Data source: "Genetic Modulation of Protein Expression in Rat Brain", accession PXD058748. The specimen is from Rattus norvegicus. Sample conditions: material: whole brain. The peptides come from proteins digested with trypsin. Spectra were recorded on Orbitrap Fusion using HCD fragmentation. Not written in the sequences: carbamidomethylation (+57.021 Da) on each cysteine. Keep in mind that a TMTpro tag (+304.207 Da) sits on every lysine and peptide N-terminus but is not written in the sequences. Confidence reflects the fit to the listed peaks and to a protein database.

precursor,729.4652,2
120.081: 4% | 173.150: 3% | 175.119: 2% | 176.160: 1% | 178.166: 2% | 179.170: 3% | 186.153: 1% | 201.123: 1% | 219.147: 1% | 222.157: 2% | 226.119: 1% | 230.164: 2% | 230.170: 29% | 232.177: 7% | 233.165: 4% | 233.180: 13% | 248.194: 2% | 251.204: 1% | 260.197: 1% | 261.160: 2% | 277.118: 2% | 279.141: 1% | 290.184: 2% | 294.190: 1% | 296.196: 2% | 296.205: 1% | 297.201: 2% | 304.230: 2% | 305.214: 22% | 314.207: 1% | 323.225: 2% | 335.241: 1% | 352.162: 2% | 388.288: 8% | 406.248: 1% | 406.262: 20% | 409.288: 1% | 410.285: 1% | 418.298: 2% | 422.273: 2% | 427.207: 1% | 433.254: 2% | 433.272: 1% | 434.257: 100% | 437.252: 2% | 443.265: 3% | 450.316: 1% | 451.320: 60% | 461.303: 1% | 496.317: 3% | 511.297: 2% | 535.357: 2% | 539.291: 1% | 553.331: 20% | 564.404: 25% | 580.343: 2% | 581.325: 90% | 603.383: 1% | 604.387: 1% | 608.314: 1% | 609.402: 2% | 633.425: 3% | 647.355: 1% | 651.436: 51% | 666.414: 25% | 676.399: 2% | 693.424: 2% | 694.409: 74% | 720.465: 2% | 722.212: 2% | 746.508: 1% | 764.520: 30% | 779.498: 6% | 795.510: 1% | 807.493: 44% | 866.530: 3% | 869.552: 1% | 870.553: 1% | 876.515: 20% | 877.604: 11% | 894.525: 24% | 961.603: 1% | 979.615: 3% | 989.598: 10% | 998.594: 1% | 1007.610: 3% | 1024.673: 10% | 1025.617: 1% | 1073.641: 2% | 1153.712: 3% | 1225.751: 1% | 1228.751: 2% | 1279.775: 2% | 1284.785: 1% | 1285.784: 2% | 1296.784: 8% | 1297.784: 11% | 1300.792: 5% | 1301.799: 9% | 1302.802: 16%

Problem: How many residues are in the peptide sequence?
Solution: Its length is 7 residues.

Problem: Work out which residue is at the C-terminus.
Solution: Lysine, written K.

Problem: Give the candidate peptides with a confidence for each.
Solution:
1. EFILSLK	0.99

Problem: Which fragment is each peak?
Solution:
120.08 imm(F)
201.12 internal-LS
233.17 internal-FI-28
261.16 internal-FI
296.20 internal-ILS-18
305.21 intact tag
314.21 internal-ILS
406.26 a1
434.26 b1
451.32 y1
553.33 a2
564.40 y2
581.33 b2
633.43 y3-18
651.44 y3
666.41 a3
676.40 b3-18
694.41 b3
720.47 parent-18(2+)
746.51 y4-18
764.52 y4
779.50 a4
807.49 b4
866.53 a5
876.52 b5-18
877.60 y5
894.53 b5
979.62 a6
989.60 b6-18
1007.61 b6
1024.67 y6

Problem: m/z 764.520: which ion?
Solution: At m/z 764.520 the ion is y4, which denotes the last 4 residues (LSLK), charge 1+.

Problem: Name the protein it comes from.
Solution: Neurolysin, mitochondrial (Nln, P42676), residues 335 to 341.

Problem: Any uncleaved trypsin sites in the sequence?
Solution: Missed sites: 0.